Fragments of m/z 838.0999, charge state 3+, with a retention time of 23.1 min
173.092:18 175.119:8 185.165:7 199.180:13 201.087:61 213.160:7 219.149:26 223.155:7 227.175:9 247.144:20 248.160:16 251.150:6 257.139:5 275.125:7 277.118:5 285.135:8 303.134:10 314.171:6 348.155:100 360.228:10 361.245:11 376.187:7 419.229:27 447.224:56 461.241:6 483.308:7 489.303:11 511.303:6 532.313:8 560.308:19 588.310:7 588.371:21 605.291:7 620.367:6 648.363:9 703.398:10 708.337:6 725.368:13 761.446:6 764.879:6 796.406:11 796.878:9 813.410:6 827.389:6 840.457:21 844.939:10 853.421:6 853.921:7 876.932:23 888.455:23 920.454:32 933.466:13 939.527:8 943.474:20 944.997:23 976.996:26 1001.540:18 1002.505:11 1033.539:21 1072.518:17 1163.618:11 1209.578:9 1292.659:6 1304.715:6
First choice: AEFVIISGAGM(ox)KESHVHDVQITK (0.99)
Elemental formula: C110H178N30O35S
Theoretical neutral mass: 2511.2792 Da
Matched intensity: 70%
Source protein: Inosine-5'-monophosphate dehydrogenase (guaB, B6EGZ5)
Position in protein: 457-479
Organism: Aliivibrio salmonicida
Observed mass: 2511.278 Da
Order taken from the database: A1-E2, G8-K12, S14-H15, T22-K23
Peak labels:
248.160: y2
361.245: y3
489.303: y4
588.371: y5
703.398: y6
840.457: y7
939.527: y8
1163.618: y10
1292.659: y11
876.932: y16 2+
920.454: y17 2+
976.996: y18 2+
1033.539: y19 2+
201.087: b2
348.155: b3
447.224: b4
560.308: b5
844.939: y16-CH4SO 2+
888.455: y17-CH4SO 2+
944.997: y18-CH4SO 2+
1001.540: y19-CH4SO 2+
173.092: a2
419.229: a4
532.313: a5
185.165: internal VI-CO
213.160: internal VI
219.149: internal FV-CO
247.144: internal FV
277.118: internal EF
360.228: internal FVI
376.187: internal EFV
Probably co-isolated: LLFHHIVTSANAHEFAHNGIER (3+, m/z 838.43): y1 175.119, b2 227.175, b4 511.303, y5 588.310, b5 648.363, y6 725.368, b6 761.446, y7 796.406, y8 943.474, y9 1072.518, y10 1209.578, b12 1304.715

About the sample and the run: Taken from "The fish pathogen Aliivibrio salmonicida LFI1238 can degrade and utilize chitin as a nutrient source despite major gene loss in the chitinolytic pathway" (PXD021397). The sample analysed here came from Aliivibrio salmonicida LFI1238. The sample: strain: LFI1238; medium: minimal medium with 1% beta-chitin as sole carbon source; time: mid-exponential phase. Cleavage enzyme: trypsin. These are HCD spectra acquired on Q Exactive.